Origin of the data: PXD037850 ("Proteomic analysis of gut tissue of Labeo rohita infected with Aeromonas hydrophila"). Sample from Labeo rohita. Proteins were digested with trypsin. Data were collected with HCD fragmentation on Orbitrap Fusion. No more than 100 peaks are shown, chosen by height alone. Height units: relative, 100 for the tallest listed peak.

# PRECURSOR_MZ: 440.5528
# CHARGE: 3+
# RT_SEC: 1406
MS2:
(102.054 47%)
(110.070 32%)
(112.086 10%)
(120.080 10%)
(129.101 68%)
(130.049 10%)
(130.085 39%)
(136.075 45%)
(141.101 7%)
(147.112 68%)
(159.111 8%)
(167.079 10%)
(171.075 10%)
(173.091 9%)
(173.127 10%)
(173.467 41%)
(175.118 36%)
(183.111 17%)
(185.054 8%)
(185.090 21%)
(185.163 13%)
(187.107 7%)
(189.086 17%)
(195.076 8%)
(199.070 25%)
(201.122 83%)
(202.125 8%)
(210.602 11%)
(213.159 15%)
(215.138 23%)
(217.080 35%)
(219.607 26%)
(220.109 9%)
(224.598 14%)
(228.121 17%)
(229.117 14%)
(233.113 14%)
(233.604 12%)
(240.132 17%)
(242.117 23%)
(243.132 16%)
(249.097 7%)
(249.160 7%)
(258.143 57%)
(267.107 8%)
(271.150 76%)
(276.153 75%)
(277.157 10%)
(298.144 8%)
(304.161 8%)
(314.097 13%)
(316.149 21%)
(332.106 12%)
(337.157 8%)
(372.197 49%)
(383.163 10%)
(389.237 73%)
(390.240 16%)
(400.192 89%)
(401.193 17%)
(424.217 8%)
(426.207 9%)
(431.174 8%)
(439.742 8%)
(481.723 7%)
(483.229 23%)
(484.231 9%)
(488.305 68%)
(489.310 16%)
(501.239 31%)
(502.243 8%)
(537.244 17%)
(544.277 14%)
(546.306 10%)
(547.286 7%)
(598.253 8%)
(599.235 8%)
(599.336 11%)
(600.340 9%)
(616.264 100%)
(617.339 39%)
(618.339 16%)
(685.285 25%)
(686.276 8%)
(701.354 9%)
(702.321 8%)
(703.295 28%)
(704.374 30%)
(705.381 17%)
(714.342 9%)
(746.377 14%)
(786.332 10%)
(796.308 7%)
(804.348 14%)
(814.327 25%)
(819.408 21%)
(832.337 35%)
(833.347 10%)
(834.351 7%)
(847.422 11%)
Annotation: 147.112: y1 +K, 276.153: y2 +E, 389.237: y3 +L, 488.305: y4 +V, 704.374: y6 +SE, 819.408: y7 +D, 271.150: b2 +RN, 400.192: b3 +E, 501.239: b4 +T, 616.264: b5 +D, 703.295: b6 +S, 832.337: b7 +E, 129.101: y1-H2O, 130.085: y1-NH3, 258.143: y2-H2O, 599.336: y5-H2O, 383.163: b3-NH3, 483.229: b4-H2O, 242.117: b4-H2O^2+, 598.253: b5-H2O, 599.235: b5-NH3, 685.285: b6-H2O, 814.327: b7-H2O, 372.197: a3, 804.348: a7, 185.163: int. VL-CO, 189.086: int. TD-CO, 199.070: int. TD-H2O, 201.122: int. EV-CO, 213.159: int. VL, 215.138: int. LE-CO, 217.080: int. TD, 229.117: int. EV, 243.132: int. LE, 314.097: int. DSE-H2O, 316.149: int. SEV, 332.106: int. DSE, 431.174: int. DSEV, 102.054: immonium E, 112.086: immonium R-NH3, 202.125: int. EV-CO isotope, 277.157: y2 isotope, 390.240: y3 isotope, 401.193: b3 isotope, 484.231: b4-H2O isotope, 489.310: y4 isotope, 502.243: b4 isotope, 705.381: y6 isotope, 833.347: b7 isotope, 834.351: b7 2nd isotope
ID: RNETDSEVLEK, almost certain
Mods: none | Elemental formula: C53H90N16O23 | Theoretical neutral mass: 1318.6365 Da | Precursor mass error: +0.1 ppm | Intensity explained: 69% | Backbone bonds with an ion: 9 of 10 | Source protein: Troponin cardiac muscle isoforms-like protein (ROHU_001063, A0A498P2N6) | Residues: 380-390 | Protein's organism: Labeo rohita | Measured neutral mass: 1318.637 Da | Order not shown by the fragments: R1-N2